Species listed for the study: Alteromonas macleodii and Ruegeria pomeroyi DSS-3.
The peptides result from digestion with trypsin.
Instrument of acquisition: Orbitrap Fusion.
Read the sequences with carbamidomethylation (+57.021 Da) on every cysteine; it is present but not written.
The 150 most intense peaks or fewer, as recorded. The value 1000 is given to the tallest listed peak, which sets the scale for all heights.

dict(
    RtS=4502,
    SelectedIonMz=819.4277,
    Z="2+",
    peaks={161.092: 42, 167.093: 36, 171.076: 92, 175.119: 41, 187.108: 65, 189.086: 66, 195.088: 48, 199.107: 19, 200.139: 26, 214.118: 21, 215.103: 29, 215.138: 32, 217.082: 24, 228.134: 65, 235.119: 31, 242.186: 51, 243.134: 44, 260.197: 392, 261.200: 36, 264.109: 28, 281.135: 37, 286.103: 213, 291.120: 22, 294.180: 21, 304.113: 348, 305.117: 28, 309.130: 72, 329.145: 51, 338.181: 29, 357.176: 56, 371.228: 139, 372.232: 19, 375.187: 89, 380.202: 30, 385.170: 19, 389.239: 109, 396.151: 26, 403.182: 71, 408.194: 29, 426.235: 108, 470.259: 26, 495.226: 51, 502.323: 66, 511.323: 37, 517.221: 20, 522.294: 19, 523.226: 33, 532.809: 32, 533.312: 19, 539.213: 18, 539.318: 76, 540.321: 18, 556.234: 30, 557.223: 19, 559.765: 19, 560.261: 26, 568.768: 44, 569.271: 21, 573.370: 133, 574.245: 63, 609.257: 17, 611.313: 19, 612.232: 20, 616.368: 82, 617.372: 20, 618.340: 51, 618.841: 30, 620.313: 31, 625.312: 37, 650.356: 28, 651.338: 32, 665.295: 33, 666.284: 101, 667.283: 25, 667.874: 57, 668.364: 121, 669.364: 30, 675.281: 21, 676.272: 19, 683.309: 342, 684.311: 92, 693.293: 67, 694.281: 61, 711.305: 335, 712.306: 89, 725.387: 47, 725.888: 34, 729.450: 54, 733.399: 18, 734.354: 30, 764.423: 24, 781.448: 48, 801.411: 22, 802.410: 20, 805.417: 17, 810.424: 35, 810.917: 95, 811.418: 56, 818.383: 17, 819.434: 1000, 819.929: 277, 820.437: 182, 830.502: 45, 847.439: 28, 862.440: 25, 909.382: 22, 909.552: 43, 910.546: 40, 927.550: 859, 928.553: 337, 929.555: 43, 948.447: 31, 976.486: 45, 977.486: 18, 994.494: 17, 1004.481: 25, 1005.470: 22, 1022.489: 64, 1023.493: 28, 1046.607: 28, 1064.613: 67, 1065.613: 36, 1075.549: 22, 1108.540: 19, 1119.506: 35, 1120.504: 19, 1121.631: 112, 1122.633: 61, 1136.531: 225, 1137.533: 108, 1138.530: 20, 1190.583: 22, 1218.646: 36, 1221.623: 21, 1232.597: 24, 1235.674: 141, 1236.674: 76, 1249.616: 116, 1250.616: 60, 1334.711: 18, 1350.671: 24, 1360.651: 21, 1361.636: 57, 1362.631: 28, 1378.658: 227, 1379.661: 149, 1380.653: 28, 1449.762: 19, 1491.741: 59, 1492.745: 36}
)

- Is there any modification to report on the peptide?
  No modification to report.

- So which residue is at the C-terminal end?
  Residue: lysine (K).

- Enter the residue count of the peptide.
  It has 15 residues.

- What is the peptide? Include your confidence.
  STDVNGHPTLNIELK
Probability: 0.99

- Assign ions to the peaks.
  161.092 (a2) | 167.093 (internal GH-CO) | 171.076 (b2-H2O) | 187.108 (internal DV-CO) | 189.086 (b2) | 195.088 (internal GH) | 199.107 (internal PT) | 200.139 (internal LN-CO) | 214.118 (internal VN) | 215.103 (internal DV) | 215.138 (internal TL) | 217.082 (internal TD) | 228.134 (internal LN) | 235.119 (internal HP) | 242.186 (y2-H2O) | 243.134 (internal IE) | 260.197 (y2) | 261.200 (y2 iso1) | 286.103 (b3-H2O) | 304.113 (b3) | 305.117 (b3 iso1) | 309.130 (internal NGH) | 329.145 (internal DVN) | 357.176 (internal NIE) | 371.228 (y3-H2O) | 372.232 (y3-H2O iso1) | 375.187 (a4) | 385.170 (b4-H2O) | 389.239 (y3) | 403.182 (b4) | 426.235 (internal PTLN) | 470.259 (internal LNIE) | 502.323 (y4) | 517.221 (b5) | 532.809 (y9 2+) | 533.312 (y9 2+ iso1) | 539.318 (internal PTLNI) | 540.321 (internal PTLNI iso1) | 556.234 (b6-H2O) | 557.223 (b6-NH3) | 559.765 (b11-H2O 2+) | 560.261 (b11-NH3 2+) | 568.768 (b11 2+) | 569.271 (b11 2+ iso1) | 574.245 (b6) | 616.368 (y5) | 617.372 (y5 iso1) | 618.340 (y11 2+) | 618.841 (y11 2+ iso1) | 625.312 (b12 2+) | 667.874 (y12 2+) | 668.364 (internal PTLNIE) | 669.364 (internal PTLNIE iso1) | 683.309 (a7) | 684.311 (a7 iso1) | 693.293 (b7-H2O) | 694.281 (b7-NH3) | 711.305 (b7) | 712.306 (b7 iso1) | 725.387 (y13 2+) | 725.888 (y13 2+ iso1) | 729.450 (y6) | 810.424 (precursor-H2O 2+) | 810.917 (precursor-NH3 2+) | 811.418 (precursor-NH3 2+ iso1) | 830.502 (y7) | 927.550 (y8) | 928.553 (y8 iso1) | 929.555 (y8 iso2) | 994.494 (a10) | 1004.481 (b10-H2O) | 1005.470 (b10-NH3) | 1022.489 (b10) | 1023.493 (b10 iso1) | 1046.607 (y9-H2O) | 1064.613 (y9) | 1065.613 (y9 iso1) | 1108.540 (a11) | 1119.506 (b11-NH3) | 1120.504 (b11-NH3 iso1) | 1121.631 (y10) | 1122.633 (y10 iso1) | 1136.531 (b11) | 1137.533 (b11 iso1) | 1138.530 (b11 iso2) | 1218.646 (y11-NH3) | 1221.623 (a12) | 1232.597 (b12-NH3) | 1235.674 (y11) | 1236.674 (y11 iso1) | 1249.616 (b12) | 1250.616 (b12 iso1) | 1350.671 (a13) | 1360.651 (b13-H2O) | 1361.636 (b13-NH3) | 1362.631 (b13-NH3 iso1) | 1378.658 (b13) | 1379.661 (b13 iso1) | 1380.653 (b13 iso2) | 1449.762 (y13) | 1491.741 (b14) | 1492.745 (b14 iso1)

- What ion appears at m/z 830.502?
  m/z 830.502: y7, the last 7 residues (TLNIELK), charge 1+.

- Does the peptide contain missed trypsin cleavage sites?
  No, none.